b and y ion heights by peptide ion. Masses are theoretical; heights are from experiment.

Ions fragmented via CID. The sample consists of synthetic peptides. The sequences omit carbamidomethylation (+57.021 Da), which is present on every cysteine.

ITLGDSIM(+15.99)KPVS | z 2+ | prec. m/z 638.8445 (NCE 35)
(205.118,1) (y2)
(215.139,9) (b2)
(302.171,18) (y3)
(328.223,1) (b3)
(385.245,5) (b4)
(389.212,1) (y7(2+))
(430.266,26) (y4)
(446.726,1) (y8(2+))
(475.237,1) (y9(2+))
(488.263,6) (b9(2+))
(500.271,22) (b5)
(531.779,70) (y10(2+))
(536.789,17) (b10(2+))
(577.301,72) (y5)
(582.302,12) (y11(2+))
(586.323,100) (b11(2+))
(587.304,15) (b6)
(690.385,17) (y6)
(700.388,15) (b7)
(777.417,26) (y7)
(847.423,28) (b8)
(892.444,18) (y8)
(949.466,43) (y9)
(975.518,44) (b9)
(1062.550,37) (y10)
(1072.571,1) (b10)
(1163.598,4) (y11)
(1171.639,1) (b11)

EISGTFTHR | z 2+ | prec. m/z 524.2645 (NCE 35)
(175.119,11) (y1)
(243.134,12) (b2)
(280.651,1) (y4(2+))
(312.178,24) (y2)
(330.166,2) (b3)
(331.174,5) (y5(2+))
(359.685,8) (y6(2+))
(387.187,1) (b4)
(403.201,100) (y7(2+))
(413.226,25) (y3)
(437.209,1) (b8(2+))
(459.743,25) (y8(2+))
(488.235,5) (b5)
(560.294,33) (y4)
(635.304,2) (b6)
(661.342,11) (y5)
(718.363,25) (y6)
(736.351,1) (b7)
(805.395,91) (y7)
(873.410,8) (b8)
(918.479,1) (y8)

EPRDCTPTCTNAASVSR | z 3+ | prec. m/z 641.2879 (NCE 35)
(181.113,1) (y3(2+))
(227.103,2) (b2)
(260.148,2) (y5(2+))
(262.151,16) (y2)
(352.688,4) (y7(2+))
(361.219,14) (y3)
(380.158,1) (b6(2+))
(383.204,3) (b3)
(403.212,8) (y8(2+))
(428.685,12) (b7(2+))
(448.251,61) (y4)
(479.208,11) (b8(2+))
(483.227,12) (y9(2+))
(498.231,6) (b4)
(519.289,100) (y5)
(533.751,8) (y10(2+))
(559.224,36) (b9(2+))
(582.277,61) (y11(2+))
(590.326,64) (y6)
(609.748,67) (b10(2+))
(632.801,99) (y12(2+))
(658.261,17) (b5)
(702.288,59) (b12(2+))
(704.369,54) (y7)
(712.816,4) (y13(2+))
(737.806,35) (b13(2+))
(759.309,25) (b6)
(770.330,2) (y14(2+))
(805.416,43) (y8)
(848.380,3) (y15(2+))
(856.362,12) (b7)
(896.907,5) (y16(2+))
(957.409,13) (b8)
(965.447,17) (y9)
(1066.495,3) (y10)
(1117.440,6) (b9)
(1163.547,6) (y11)
(1218.488,1) (b10)

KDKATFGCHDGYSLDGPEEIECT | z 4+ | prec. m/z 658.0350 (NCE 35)
(222.134,1) (b4(2+))
(231.131,1) (b6(3+))
(244.129,2) (b2)
(280.096,22) (y2)
(303.481,1) (b8(3+))
(346.192,1) (b6(2+))
(349.168,1) (b9(3+))
(372.224,1) (b3)
(387.510,1) (b10(3+))
(406.517,1) (b11(3+))
(409.139,14) (y3)
(443.261,1) (b4)
(460.872,4) (b12(3+))
(489.882,10) (b13(3+))
(522.223,32) (y4)
(523.248,6) (b9(2+))
(527.577,37) (b14(3+))
(544.309,1) (b5)
(565.919,85) (b15(3+))
(580.761,5) (b10(2+))
(584.926,100) (b16(3+))
(609.272,2) (b11(2+))
(617.277,14) (b17(3+))
(651.265,1) (y5)
(660.292,1) (b18(3+))
(690.804,9) (b12(2+))
(703.306,43) (b19(3+))
(734.320,32) (b13(2+))
(741.000,49) (b20(3+))
(748.399,1) (b7)
(780.308,2) (y6)
(784.015,90) (b21(3+))
(790.862,31) (b14(2+))
(834.346,1) (y22(3+))
(848.375,78) (b15(2+))
(861.352,2) (y15(2+))
(876.886,85) (b16(2+))
(877.361,85) (y7)
(908.429,1) (b8)
(925.412,1) (b17(2+))
(934.382,8) (y8)
(941.367,4) (y16(2+))
(989.934,3) (b18(2+))
(1043.412,1) (y18(2+))
(1045.488,6) (b9)
(1049.409,6) (y9)
(1054.455,13) (b19(2+))
(1093.936,1) (y19(2+))
(1110.997,1) (b20(2+))
(1129.454,1) (y20(2+))
(1160.515,1) (b10)
(1162.493,1) (y10)
(1175.518,1) (b21(2+))
(1193.502,1) (y21(2+))
(1249.525,1) (y11)
(1412.589,1) (y12)

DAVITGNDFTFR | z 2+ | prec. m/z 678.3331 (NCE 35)
(187.071,1) (b2)
(286.140,34) (b3)
(322.187,5) (y2)
(399.224,22) (b4)
(400.190,3) (y6(2+))
(423.235,11) (y3)
(479.225,1) (y8(2+))
(500.271,25) (b5)
(535.767,28) (y9(2+))
(557.293,5) (b6)
(570.303,9) (y4)
(585.301,26) (y10(2+))
(620.820,2) (y11(2+))
(671.336,1) (b7)
(685.330,5) (y5)
(786.363,3) (b8)
(799.373,11) (y6)
(856.395,68) (y7)
(933.431,8) (b9)
(957.442,100) (y8)
(1034.479,5) (b10)
(1070.526,53) (y9)
(1169.595,1) (y10)
(1181.547,3) (b11)

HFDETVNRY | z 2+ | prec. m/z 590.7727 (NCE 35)
(182.081,1) (y1)
(265.106,1) (b4(2+))
(276.150,1) (y4(2+))
(285.135,53) (b2)
(315.630,1) (b5(2+))
(338.182,4) (y2)
(365.164,1) (b6(2+))
(391.196,1) (y6(2+))
(400.162,10) (b3)
(422.185,1) (b7(2+))
(448.709,1) (y7(2+))
(452.225,8) (y3)
(500.236,22) (b8(2+))
(522.243,1) (y8(2+))
(529.204,9) (b4)
(551.294,9) (y4)
(630.252,3) (b5)
(652.341,18) (y5)
(729.320,4) (b6)
(781.384,30) (y6)
(843.363,2) (b7)
(896.411,100) (y7)
(999.464,1) (b8)
(1043.479,44) (y8)

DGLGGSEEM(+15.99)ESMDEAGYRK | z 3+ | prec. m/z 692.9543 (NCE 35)
(262.153,1) (y4(2+))
(286.140,4) (b3)
(297.672,1) (y5(2+))
(303.214,1) (y2)
(343.161,2) (b4)
(362.193,1) (y6(2+))
(400.183,1) (b5)
(419.706,1) (y7(2+))
(466.277,1) (y3)
(485.227,1) (y8(2+))
(487.215,1) (b6)
(523.299,1) (y4)
(593.264,1) (y10(2+))
(594.336,1) (y5)
(616.257,1) (b7)
(666.782,3) (y11(2+))
(723.378,1) (y6)
(731.303,3) (y12(2+))
(745.300,1) (b8)
(795.824,7) (y13(2+))
(839.340,7) (y14(2+))
(867.851,23) (y15(2+))
(892.335,1) (b9)
(896.362,100) (y16(2+))
(969.446,1) (y8)
(981.414,1) (y18(2+))
(1021.378,1) (b10)
(1056.478,1) (y9)
(1108.410,1) (b11)
(1185.521,1) (y10)
(1239.450,1) (b12)
(1332.556,1) (y11)
(1483.520,1) (b14)
(1590.641,1) (y13)